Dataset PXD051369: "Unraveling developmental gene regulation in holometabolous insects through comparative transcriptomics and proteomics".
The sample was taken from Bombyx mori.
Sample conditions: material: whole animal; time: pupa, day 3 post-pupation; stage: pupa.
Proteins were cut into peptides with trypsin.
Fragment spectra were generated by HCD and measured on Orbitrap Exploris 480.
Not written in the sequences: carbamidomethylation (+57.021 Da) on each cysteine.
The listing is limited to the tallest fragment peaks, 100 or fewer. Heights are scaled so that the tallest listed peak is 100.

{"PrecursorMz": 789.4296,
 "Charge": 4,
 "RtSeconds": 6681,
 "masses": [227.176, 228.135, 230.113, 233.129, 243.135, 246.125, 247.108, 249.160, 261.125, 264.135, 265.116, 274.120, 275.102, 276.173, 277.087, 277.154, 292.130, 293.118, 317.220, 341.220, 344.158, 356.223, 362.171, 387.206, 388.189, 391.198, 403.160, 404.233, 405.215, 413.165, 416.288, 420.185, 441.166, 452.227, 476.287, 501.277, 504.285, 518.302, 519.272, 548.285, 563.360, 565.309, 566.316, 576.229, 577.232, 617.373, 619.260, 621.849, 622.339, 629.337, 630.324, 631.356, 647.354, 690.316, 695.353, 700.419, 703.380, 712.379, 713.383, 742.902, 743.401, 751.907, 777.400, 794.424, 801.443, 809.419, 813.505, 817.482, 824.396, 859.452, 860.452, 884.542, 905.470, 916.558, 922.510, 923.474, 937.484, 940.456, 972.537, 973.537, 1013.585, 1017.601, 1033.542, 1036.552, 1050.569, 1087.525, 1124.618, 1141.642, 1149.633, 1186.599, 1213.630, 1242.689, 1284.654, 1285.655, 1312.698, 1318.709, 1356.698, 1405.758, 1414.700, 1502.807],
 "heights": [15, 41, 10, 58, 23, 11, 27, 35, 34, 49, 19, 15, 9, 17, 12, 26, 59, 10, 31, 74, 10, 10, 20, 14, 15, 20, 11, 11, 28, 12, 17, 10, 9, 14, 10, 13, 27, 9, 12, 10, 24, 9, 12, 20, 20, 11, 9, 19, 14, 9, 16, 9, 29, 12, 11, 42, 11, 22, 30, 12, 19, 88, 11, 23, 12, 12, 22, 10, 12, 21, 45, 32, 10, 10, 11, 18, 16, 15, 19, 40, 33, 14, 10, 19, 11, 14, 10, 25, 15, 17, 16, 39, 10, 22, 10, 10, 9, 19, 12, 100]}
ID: IVQYIIEFKQYQVPYTQEALHFVGLK
Estimated probability: 99%
Elemental formula: C152H228N34O39
Precursor mass error: -0.3 ppm
Share of listed intensity explained: 38%
Measured neutral mass: 3153.689 Da
Ion assignments:
- y13, 1502.81
- y13++, 751.91
- b3, 341.22
- y6, 700.42
- y11, 1242.69
- y9, 1013.59
- y8, 884.54
- y3, 317.22
- internal-QYI, 405.22
- b4, 504.29
- y10, 1141.64
- y5, 563.36
- y7, 813.51
- internal-PYT, 362.17
- internal-VQY, 391.20
- y11++, 621.85
- y13-NH3++, 743.40
- y12, 1405.76
- y4, 416.29
- y13-H2O++, 742.90
- y14++, 801.44
- internal-PYTQEA, 690.32
- y12++, 703.38
- internal-FKQ, 404.23
- b5, 617.37
- y10-NH3, 1124.62
- a4, 476.29
- internal-KQYQ, 548.29
- internal-QYII, 518.30